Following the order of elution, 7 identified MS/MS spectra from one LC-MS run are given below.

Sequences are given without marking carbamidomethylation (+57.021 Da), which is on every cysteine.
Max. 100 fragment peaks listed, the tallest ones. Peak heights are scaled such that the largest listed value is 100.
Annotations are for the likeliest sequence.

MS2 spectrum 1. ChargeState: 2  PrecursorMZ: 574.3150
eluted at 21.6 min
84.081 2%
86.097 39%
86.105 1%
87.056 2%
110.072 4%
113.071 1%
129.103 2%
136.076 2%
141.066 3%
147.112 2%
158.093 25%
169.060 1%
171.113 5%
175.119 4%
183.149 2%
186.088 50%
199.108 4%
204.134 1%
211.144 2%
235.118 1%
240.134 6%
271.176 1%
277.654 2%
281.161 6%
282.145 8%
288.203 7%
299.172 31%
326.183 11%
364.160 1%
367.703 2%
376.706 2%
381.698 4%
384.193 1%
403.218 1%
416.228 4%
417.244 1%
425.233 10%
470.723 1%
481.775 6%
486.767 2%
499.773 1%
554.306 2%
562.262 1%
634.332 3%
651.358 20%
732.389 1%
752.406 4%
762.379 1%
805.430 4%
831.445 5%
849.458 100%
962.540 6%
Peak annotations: y1 +R = 175.119 | y2 +I = 288.203 | y3 +E = 417.244 | y4 +H = 554.306 | y5 +P = 651.358 | y5++ = 326.183 | y6 +T = 752.406 | y6++ = 376.706 | y7 +P = 849.458 | y7++ = 425.233 | y8 +L = 962.540 | y8++ = 481.775 | b2 +NA = 186.088 | b3 +L = 299.172 | y5-NH3 = 634.332 | y6-H2O++ = 367.703 | y7-H2O = 831.445 | y7-H2O++ = 416.228 | b2-NH3 = 169.060 | b3-H2O = 281.161 | b3-NH3 = 282.145 | a1 = 87.056 | a2 = 158.093 | a3 = 271.176 | int. PT-CO = 171.113 | int. LP-CO = 183.149 | int. PT = 199.108 | int. LP = 211.144 | int. PH = 235.118 | int. PHE = 364.160 | int. PTPHE = 562.262 | imm. L/I = 86.097 | imm. H = 110.072
Putative IDs:
- NALPTPHEIR (confidence 99%)
Formula: C50H82N16O15; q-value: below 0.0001; Precursor neutral mass: 1146.615 Da; Residues whose order the peaks leave open: N1-A2

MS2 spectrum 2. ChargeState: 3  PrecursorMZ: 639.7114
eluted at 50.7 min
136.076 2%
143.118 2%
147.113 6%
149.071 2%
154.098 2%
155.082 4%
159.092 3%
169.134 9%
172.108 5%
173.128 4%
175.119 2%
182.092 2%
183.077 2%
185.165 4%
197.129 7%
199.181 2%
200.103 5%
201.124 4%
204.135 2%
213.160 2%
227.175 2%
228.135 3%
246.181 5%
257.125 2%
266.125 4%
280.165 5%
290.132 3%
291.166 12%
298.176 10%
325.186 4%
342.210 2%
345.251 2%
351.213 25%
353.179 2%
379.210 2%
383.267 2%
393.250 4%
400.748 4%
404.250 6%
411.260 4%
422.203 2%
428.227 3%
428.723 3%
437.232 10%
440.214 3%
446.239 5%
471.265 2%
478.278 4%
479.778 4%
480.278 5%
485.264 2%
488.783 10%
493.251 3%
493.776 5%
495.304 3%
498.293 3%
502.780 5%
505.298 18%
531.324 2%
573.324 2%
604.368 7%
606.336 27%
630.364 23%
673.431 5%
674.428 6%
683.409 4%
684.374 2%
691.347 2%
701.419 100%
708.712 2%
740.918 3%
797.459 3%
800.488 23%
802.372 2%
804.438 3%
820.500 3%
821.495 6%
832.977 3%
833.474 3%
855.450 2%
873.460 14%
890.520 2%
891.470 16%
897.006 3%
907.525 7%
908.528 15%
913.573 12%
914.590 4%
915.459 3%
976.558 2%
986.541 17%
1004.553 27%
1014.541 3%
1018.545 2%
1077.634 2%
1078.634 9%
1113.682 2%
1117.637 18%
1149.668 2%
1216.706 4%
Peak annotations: y1 +K = 147.113 | y2 +G = 204.135 | y3 +S = 291.166 | y4 +I = 404.250 | y5 +T = 505.298 | y6 +V = 604.368 | y7 +P = 701.419 | y7++ = 351.213 | y8 +V = 800.488 | y8++ = 400.748 | y9 +I = 913.573 | y11 +SI = 1113.682 | b2 +LN = 228.135 | b4 +IH = 478.278 | b5 +Q = 606.336 | b7 +PT = 804.438 | b8 +S = 891.470 | b8++ = 446.239 | b9 +I = 1004.553 | b9++ = 502.780 | b10 +I = 1117.637 | b11 +V = 1216.706 | y7-H2O = 683.409 | y7-H2O++ = 342.210 | b8-H2O = 873.460 | b8-H2O++ = 437.232 | b9-H2O = 986.541 | b9-H2O++ = 493.776 | a9 = 976.558 | int. VP-CO = 169.134 | int. SI-CO = 173.128 | int. IV-CO = 185.165 | int. VP = 197.129 | int. II-CO = 199.181 | int. SI = 201.124 | int. IV = 213.160 | int. II = 227.175 | int. HQ = 266.125 | int. PVT-H2O = 280.165 | int. PVT = 298.176 | int. IHQ = 379.210 | int. PVTI = 411.260 | int. NIHQ = 493.251 | int. PVTIS = 498.293 | y9 iso1 = 914.590
Putative IDs:
- LNIHQPTSIIVPVTISGK (confidence 99%)
Formula: C87H149N23O25; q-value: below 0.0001; Precursor neutral mass: 1916.112 Da; Residues whose order the peaks leave open: L1-N2, I3-H4, P6-T7
Likely co-fragmented peptide: QAGLSFSQLVVK [z=2] - b2 = 200.103 | y2 = 246.181 | b3 = 257.125 | y3 = 345.251 | y6 = 673.431 | b7 = 691.347 | y7 = 820.500 | y8 = 907.525 | y10 = 1077.634

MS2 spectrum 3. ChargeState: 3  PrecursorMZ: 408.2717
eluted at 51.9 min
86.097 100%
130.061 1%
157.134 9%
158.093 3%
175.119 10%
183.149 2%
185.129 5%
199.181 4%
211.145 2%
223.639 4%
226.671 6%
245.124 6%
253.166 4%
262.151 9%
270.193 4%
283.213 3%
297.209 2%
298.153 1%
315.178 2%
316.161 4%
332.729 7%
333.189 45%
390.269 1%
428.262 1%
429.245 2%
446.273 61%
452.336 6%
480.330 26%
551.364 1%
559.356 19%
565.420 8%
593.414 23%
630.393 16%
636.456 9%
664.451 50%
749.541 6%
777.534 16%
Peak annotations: y1 +R = 175.119 | y2 +S = 262.151 | y3 +A = 333.189 | y4 +L = 446.273 | y4++ = 223.639 | y5 +I = 559.356 | y6 +A = 630.393 | b2 +IR = 270.193 | b4 +PI = 480.330 | b5 +I = 593.414 | b5++ = 297.209 | b6 +A = 664.451 | b6++ = 332.729 | b7 +I = 777.534 | y1-NH3 = 158.093 | y2-NH3 = 245.124 | y3-H2O = 315.178 | y3-NH3 = 316.161 | y4-H2O = 428.262 | y4-NH3 = 429.245 | b2-NH3 = 253.166 | a4 = 452.336 | a5 = 565.420 | a6 = 636.456 | a7 = 749.541 | int. IA-CO = 157.134 | int. PI-CO = 183.149 | int. IA = 185.129 | int. PI = 211.145 | imm. L/I = 86.097
Putative IDs:
- IRPIIAILASR (confidence 99%)
Formula: C56H103N17O13; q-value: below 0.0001; Precursor neutral mass: 1221.793 Da; Residues whose order the peaks leave open: I1-R2, P3-I4

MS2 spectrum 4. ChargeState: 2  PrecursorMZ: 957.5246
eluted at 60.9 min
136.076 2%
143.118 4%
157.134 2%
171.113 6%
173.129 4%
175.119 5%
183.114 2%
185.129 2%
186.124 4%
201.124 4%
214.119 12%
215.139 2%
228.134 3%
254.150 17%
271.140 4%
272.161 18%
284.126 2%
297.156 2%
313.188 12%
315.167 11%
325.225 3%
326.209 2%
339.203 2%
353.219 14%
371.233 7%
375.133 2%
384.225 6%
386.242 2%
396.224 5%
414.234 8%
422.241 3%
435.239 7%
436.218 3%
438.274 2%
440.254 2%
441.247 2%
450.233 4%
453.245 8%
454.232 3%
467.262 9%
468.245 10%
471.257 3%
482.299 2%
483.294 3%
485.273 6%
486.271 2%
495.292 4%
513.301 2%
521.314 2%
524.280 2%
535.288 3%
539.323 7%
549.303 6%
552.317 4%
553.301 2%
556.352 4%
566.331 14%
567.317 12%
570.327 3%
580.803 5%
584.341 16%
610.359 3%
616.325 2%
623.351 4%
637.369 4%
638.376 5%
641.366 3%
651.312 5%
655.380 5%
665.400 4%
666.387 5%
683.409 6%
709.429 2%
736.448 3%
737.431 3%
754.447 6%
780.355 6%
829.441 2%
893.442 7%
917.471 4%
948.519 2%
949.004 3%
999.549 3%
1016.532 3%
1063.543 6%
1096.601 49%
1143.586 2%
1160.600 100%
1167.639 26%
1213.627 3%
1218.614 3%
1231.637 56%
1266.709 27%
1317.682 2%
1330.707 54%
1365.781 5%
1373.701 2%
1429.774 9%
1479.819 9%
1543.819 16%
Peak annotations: y1 +R = 175.119 | y3 +M(ox)L = 435.239 | y5 +TD = 651.312 | y6 +E = 780.355 | y7 +I = 893.442 | y9 +GL = 1063.543 | y10 +P = 1160.600 | y10++ = 580.803 | y11 +A = 1231.637 | y11++ = 616.325 | y12 +V = 1330.707 | y13 +V = 1429.774 | y14 +N = 1543.819 | b2 +GI = 171.113 | b3 +T = 272.161 | b4 +V = 371.233 | b5 +N = 485.273 | b6 +V = 584.341 | b7 +V = 683.409 | b8 +A = 754.447 | b15 = 1479.819 | y4-CH4SO = 486.271 | y7-CH4SO = 829.441 | y9-CH4SO = 999.549 | y10-CH4SO = 1096.601 | y11-CH4SO = 1167.639 | y11-H2O = 1213.627 | y12-CH4SO = 1266.709 | y13-CH4SO = 1365.781 | b3-H2O = 254.150 | b4-H2O = 353.219 | b5-H2O = 467.262 | b5-NH3 = 468.245 | b6-H2O = 566.331 | b6-NH3 = 567.317 | b7-H2O = 665.400 | b7-NH3 = 666.387 | a2 = 143.118 | a6 = 556.352 | parent-H2O++ = 948.519 | parent-NH3++ = 949.004 | int. TV-CO = 173.129 | int. TV-H2O = 183.114 | int. VN-CO = 186.124 | int. TV = 201.124 | int. VN = 214.119 | int. IT = 215.139 | int. TVN-H2O = 297.156 | int. VNV = 313.188 | int. TVN = 315.167 | int. APGL = 339.203 | int. NVVA = 384.225 | int. TVNV = 414.234
Putative IDs:
- GITVNVVAPGLIETDM(ox)LR (confidence 99%)
Formula: C83H144N22O27S; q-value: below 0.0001; Precursor neutral mass: 1913.035 Da; Residues whose order the peaks leave open: G1-I2, G10-L11, T14-D15, M16-L17

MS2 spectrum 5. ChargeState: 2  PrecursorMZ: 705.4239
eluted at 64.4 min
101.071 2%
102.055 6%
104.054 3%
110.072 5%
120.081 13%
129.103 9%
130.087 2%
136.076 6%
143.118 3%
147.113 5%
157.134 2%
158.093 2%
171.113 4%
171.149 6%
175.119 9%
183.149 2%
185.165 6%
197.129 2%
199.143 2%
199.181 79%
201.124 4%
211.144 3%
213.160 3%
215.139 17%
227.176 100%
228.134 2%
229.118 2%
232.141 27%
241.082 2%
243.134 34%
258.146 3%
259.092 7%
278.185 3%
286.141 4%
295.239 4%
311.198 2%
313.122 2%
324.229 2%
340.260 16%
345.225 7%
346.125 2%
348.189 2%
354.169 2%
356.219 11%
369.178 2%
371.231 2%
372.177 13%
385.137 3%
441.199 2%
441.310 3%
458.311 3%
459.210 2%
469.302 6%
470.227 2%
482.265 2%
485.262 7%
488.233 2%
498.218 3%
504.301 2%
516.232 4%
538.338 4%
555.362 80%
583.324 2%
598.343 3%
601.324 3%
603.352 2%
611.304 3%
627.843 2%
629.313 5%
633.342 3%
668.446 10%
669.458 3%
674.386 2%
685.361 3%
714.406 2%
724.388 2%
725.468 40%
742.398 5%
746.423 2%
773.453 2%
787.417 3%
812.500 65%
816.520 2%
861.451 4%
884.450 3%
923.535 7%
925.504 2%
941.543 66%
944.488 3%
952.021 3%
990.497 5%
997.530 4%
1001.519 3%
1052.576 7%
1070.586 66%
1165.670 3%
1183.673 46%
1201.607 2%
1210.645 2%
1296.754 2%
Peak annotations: y1 +R = 175.119 | y2 +G = 232.141 | y3 +I = 345.225 | y4 +L = 458.311 | y5 +P = 555.362 | y6 +L = 668.446 | y7 +G = 725.468 | y8 +S = 812.500 | y9 +E = 941.543 | y10 +E = 1070.586 | y11 +L = 1183.673 | y12 +L = 1296.754 | b2 +LL = 227.176 | b3 +L = 340.260 | b4 +E = 469.302 | b5 +E = 598.343 | b7 +SG = 742.398 | y1-NH3 = 158.093 | y5-NH3 = 538.338 | y9-H2O = 923.535 | y10-H2O = 1052.576 | y11-H2O = 1165.670 | b7-H2O = 724.388 | a2 = 199.181 | a4 = 441.310 | a7 = 714.406 | int. GL-CO = 143.118 | int. GL = 171.113 | int. LP-CO = 183.149 | int. LP = 211.144 | int. LE-CO = 215.139 | int. EE-H2O = 241.082 | int. LE = 243.134 | int. SGL = 258.146 | int. EE = 259.092 | int. LPL = 324.229 | int. EES = 346.125 | int. LEE-H2O = 354.169 | int. LLE = 356.219 | int. LEE = 372.177 | int. LEES = 459.210 | int. LLEE = 485.262 | imm. E = 102.055 | y6 iso1 = 669.458
Putative IDs:
- LLLEESGLPLIGR (confidence 99%)
Formula: C64H112N16O19; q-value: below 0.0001; Precursor neutral mass: 1408.833 Da; Residues whose order the peaks leave open: none

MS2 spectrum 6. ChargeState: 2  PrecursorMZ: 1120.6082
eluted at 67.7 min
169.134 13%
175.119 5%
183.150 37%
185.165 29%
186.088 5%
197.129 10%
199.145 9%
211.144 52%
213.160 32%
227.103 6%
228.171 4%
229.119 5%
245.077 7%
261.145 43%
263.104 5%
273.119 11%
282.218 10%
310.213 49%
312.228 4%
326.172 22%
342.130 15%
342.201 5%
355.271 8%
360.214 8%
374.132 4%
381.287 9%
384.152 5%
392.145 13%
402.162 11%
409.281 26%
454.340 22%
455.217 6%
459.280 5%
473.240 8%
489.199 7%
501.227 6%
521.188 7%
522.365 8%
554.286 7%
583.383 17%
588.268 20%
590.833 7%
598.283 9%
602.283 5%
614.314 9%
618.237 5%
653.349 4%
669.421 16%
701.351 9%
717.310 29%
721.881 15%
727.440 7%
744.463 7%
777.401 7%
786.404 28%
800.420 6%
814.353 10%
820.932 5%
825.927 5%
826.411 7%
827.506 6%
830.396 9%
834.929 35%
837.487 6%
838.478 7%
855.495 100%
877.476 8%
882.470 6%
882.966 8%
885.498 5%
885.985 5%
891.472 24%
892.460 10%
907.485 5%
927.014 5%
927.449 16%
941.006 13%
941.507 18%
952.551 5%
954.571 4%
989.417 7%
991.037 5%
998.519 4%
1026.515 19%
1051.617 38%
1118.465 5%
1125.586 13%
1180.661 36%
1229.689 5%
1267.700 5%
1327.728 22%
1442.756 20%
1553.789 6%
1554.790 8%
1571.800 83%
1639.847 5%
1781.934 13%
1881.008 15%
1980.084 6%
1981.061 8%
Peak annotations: y2 +IE = 261.145 | y3 +V = 360.214 | y4 +V = 459.280 | y6 +PL = 669.421 | b3 +KIL = 355.271 | b4 +V = 454.340 | b5 +E = 583.383 | b7 +SG = 727.440 | b8 +Q = 855.495 | b9 +P = 952.551 | b10 +V = 1051.617 | b11 +E = 1180.661 | b11++ = 590.833 | b12 +F = 1327.728 | b13 +D = 1442.756 | b13++ = 721.881 | b14 +E = 1571.800 | b14++ = 786.404 | b15++ +P = 834.929 | b16 +L = 1781.934 | b16++ = 891.472 | b17 +V = 1881.008 | b17++ = 941.006 | b18 +V = 1980.084 | y3-H2O = 342.201 | b8-H2O = 837.487 | b14-H2O = 1553.789 | b14-H2O++ = 777.401 | b15-H2O++ = 825.927 | b15-NH3++ = 826.411 | b16-H2O++ = 882.470 | b16-NH3++ = 882.966 | a8 = 827.506 | int. PV-CO = 169.134 | int. PL-CO = 183.150 | int. LV-CO = 185.165 | int. GQ = 186.088 | int. PV = 197.129 | int. VV = 199.145 | int. PL = 211.144 | int. LV = 213.160 | int. EP = 227.103 | int. VE = 229.119 | int. DE = 245.077 | int. FD = 263.104 | int. SGQ = 273.119 | int. PLV = 310.213 | int. LVV = 312.228 | int. PVE = 326.172 | int. DEP = 342.130 | int. EFD-H2O = 374.132 | int. EFD = 392.145 | int. ESGQ = 402.162 | int. PLVV = 409.281 | int. DEPL = 455.217 | int. PVEF = 473.240 | int. FDEP = 489.199 | int. EFDE = 521.188 | int. PLVVI = 522.365 | int. PVEFD = 588.268 | int. PVEFDE = 717.310 | b17++ iso1 = 941.507 | b14-H2O iso1 = 1554.790 | b18 iso1 = 1981.061
Putative IDs:
- KILVESGQPVEFDEPLVVIE (confidence 99%)
Formula: C103H166N22O33; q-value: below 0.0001; Precursor neutral mass: 2239.202 Da; Residues whose order the peaks leave open: K1-L3, S6-G7, I19-E20

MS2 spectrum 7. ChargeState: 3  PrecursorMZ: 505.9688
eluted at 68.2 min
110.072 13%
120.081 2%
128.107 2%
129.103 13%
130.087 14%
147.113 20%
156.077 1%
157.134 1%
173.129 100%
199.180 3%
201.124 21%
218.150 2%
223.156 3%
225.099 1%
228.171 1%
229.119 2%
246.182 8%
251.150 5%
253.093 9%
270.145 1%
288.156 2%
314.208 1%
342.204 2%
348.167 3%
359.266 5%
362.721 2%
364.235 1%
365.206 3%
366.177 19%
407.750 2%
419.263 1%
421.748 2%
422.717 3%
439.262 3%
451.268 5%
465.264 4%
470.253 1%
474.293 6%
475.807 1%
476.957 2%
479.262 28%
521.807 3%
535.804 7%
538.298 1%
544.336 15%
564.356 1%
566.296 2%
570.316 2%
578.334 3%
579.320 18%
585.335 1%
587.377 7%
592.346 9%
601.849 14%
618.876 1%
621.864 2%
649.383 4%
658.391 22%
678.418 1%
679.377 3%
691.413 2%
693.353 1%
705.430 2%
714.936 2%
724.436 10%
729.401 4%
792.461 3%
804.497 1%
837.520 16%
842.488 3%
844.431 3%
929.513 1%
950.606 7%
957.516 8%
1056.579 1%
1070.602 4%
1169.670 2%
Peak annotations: y1 +K = 147.113 | y2 +V = 246.182 | y3 +I = 359.266 | y4 +D = 474.293 | y5 +L = 587.377 | y6 +H = 724.436 | y6++ = 362.721 | y7 +L = 837.520 | y7++ = 419.263 | y8 +I = 950.606 | y8++ = 475.807 | y9++ +H = 544.336 | y10++ +D = 601.849 | y11++ +L = 658.391 | y11+++ = 439.262 | y12++ +L = 714.936 | y12+++ = 476.957 | b2 +SL = 201.124 | b3 +L = 314.208 | b5 +DH = 566.296 | b6 +I = 679.377 | b7 +L = 792.461 | b8 +H = 929.513 | b8++ = 465.264 | b9++ +L = 521.807 | b10++ +D = 579.320 | y1-H2O = 129.103 | y1-NH3 = 130.087 | y2-H2O = 228.171 | y11-H2O++ = 649.383 | b10-H2O++ = 570.316 | a2 = 173.129 | a5 = 538.298 | int. HI-CO = 223.156 | int. DH-CO = 225.099 | int. LD = 229.119 | int. HI = 251.150 | int. DH = 253.093 | int. LLD = 342.204 | int. HIL = 364.235 | int. LDH = 366.177 | int. LLDH = 479.262 | imm. H = 110.072
Putative IDs:
- SLLDHILHLDIVK (confidence 99%)
Formula: C70H118N18O19; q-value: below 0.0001; Precursor neutral mass: 1514.885 Da; Residues whose order the peaks leave open: none

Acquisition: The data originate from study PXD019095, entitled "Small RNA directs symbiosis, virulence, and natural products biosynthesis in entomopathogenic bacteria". Derived from Photorhabdus laumondii. The study examines how the Hfq-dependent small RNA ArcZ controls specialized metabolite production in entomopathogenic bacteria by base-pairing with the mRNA of the repressor HexA. Label-free proteomics of bacterial cell pellets was used alongside transcriptomics to describe the regulon. Digestion protease: trypsin. The measurements were made on Q Exactive.